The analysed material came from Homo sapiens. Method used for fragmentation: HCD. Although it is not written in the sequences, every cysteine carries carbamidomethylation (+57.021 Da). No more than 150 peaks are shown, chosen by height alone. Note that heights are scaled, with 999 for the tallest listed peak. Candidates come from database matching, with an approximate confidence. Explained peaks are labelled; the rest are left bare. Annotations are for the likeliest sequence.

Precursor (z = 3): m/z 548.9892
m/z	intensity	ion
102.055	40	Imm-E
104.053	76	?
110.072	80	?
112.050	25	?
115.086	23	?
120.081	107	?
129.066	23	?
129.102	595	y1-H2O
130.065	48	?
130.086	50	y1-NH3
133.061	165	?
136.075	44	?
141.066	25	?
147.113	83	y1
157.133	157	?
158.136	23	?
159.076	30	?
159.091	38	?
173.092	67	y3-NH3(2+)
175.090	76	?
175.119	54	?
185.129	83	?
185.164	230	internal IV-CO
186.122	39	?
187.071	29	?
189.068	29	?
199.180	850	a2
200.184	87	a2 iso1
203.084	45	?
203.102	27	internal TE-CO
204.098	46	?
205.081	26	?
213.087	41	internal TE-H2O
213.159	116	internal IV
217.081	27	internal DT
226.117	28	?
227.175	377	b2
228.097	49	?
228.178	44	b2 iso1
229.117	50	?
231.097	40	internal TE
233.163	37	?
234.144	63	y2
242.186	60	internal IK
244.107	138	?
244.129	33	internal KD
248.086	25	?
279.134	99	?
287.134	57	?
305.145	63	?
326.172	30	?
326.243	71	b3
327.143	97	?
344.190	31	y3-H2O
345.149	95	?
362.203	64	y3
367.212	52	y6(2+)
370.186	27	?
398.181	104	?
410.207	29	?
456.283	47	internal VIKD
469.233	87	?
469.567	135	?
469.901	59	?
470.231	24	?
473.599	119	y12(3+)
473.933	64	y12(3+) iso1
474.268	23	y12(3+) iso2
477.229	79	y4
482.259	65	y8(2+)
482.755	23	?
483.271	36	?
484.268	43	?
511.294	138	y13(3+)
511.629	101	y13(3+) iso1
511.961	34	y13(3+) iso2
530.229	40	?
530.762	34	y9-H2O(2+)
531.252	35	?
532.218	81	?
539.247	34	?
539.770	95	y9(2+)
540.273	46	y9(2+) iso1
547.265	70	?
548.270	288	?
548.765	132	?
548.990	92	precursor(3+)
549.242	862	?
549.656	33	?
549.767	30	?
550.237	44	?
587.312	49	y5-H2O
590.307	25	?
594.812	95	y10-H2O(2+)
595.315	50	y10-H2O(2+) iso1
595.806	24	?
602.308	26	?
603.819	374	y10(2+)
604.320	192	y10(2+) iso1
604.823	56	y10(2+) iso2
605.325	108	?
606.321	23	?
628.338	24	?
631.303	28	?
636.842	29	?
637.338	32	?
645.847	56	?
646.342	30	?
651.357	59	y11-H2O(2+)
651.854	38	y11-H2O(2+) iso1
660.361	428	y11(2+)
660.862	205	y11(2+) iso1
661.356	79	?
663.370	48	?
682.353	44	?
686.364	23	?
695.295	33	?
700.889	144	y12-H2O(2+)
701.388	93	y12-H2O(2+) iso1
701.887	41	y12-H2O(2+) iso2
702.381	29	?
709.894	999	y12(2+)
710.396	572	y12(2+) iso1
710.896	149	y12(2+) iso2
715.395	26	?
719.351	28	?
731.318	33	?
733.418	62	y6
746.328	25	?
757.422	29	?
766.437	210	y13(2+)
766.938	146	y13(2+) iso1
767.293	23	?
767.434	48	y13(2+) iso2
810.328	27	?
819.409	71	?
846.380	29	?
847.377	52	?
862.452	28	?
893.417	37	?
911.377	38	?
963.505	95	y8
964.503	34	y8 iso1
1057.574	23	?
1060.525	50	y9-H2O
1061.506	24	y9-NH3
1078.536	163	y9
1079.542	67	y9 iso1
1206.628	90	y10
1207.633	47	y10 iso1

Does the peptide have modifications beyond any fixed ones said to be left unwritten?
No, there is none to report.

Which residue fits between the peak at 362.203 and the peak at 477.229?
The gap comes to 115.026. The residue that fits is aspartate (D), residue mass 115.027.

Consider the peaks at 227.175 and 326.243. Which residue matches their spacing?
The gap is 99.068, which matches valine (V), residue mass 99.068.

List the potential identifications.
IIVIKDTEKKDQSK
Confidence in the match: secure